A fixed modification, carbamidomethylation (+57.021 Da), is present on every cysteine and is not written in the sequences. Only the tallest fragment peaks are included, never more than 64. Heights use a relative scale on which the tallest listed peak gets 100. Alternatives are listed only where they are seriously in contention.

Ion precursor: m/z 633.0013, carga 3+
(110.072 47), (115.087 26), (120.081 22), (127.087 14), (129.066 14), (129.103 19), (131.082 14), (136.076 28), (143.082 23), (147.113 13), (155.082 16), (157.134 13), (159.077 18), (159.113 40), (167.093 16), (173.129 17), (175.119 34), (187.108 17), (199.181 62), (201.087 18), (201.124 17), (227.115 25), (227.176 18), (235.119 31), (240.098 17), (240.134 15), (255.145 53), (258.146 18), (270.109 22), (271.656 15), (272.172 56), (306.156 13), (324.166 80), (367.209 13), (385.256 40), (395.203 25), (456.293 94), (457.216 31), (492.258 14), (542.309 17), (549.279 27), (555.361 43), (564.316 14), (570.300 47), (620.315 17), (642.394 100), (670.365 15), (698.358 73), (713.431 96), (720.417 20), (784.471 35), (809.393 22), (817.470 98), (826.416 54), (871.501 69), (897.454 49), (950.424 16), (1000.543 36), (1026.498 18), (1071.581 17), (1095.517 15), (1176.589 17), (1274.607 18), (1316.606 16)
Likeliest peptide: GRDQLQQAESAASVALPR
Match probability: 99%
Elemental formula: C78H133N27O28; Theoretical neutral mass: 1895.9813 Da; Mass error: +0.4 ppm; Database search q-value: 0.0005; Precursor neutral mass: 1895.982 Da; Residues the ladder does not order: G1-Q4
Fragment assignments: 175.119 -> y1 | 272.172 -> y2 | 385.256 -> y3 | 456.293 -> y4 | 555.361 -> y5 | 642.394 -> y6 | 713.431 -> y7 | 784.471 -> y8 | 871.501 -> y9 | 1000.543 -> y10 | 1071.581 -> y11 | 457.216 -> b4 | 570.300 -> b5 | 698.358 -> b6 | 826.416 -> b7 | 897.454 -> b8 | 1026.498 -> b9 | 255.145 -> y2-NH3 | 492.258 -> y10-NH3(2+) | 809.393 -> b7-NH3 | 1095.517 -> b10-H2O | 542.309 -> a5 | 670.365 -> a6 | 115.087 -> AA-CO internal | 131.082 -> SA-CO internal | 143.082 -> AA internal | 159.077 -> SA internal | 159.113 -> SV-CO internal | 187.108 -> SV internal | 201.087 -> AE internal | 240.134 -> ASV-H2O internal | 258.146 -> ASV internal

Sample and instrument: The study's record names Spodoptera frugiperda and Trichoplusia ni. Sample conditions: strain: Sf21; material: cells; extract: tryptic peptides, high pH reversed-phase prefractionated; method: MaxQuant Andromeda peak list, HCD FTMS. The peptides result from digestion with trypsin. The software merged each recognised isotope cluster into one peak at charge 1.